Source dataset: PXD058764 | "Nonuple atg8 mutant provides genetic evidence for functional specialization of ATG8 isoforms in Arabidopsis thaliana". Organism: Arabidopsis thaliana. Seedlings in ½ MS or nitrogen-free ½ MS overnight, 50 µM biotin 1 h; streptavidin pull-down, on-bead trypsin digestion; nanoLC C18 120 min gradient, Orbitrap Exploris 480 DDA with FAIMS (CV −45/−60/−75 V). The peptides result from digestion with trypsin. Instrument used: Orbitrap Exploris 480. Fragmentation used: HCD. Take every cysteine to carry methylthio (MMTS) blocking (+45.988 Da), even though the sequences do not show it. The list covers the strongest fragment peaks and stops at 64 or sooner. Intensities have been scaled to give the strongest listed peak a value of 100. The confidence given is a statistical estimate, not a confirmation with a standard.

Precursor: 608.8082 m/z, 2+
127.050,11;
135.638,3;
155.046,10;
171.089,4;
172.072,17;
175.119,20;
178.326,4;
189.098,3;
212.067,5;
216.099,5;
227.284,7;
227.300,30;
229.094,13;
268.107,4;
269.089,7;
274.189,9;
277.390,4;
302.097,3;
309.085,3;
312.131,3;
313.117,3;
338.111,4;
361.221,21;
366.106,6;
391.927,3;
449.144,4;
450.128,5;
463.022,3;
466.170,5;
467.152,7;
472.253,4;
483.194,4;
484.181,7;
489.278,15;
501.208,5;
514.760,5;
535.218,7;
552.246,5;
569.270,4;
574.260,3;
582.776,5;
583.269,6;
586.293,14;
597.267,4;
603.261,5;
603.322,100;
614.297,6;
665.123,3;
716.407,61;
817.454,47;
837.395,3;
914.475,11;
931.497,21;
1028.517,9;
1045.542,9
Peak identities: {"y5": 603.322, "y6": 716.407, "y7": 817.454, "y8": 931.497, "y3": 361.221, "y1": 175.119, "b2": 172.072, "y4": 489.278, "y5-NH3": 586.293, "int NN": 229.094, "y8-NH3": 914.475, "b2-NH3": 155.046, "y2": 274.189, "y9": 1045.542, "y9-NH3": 1028.517, "b5-NH3": 484.181, "b3-NH3": 269.089, "b6": 614.297, "y9-NH3++": 514.760, "int NT": 216.099, "b5": 501.208, "b3-H2O": 268.107, "y4-NH3": 472.253, "b5-H2O": 483.194, "b6-NH3": 597.267}
Call: GNNNTINQSVR
How sure: 0.90
Next best: nothing close
Molecular formula: C47H81N19O19
Calculated monoisotopic mass: 1215.5956 Da
Error: +5.1 ppm
Bond coverage: 9 of 10
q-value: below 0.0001
Neutral mass: 1215.602 Da
Residues whose order the peaks leave open: G1-N2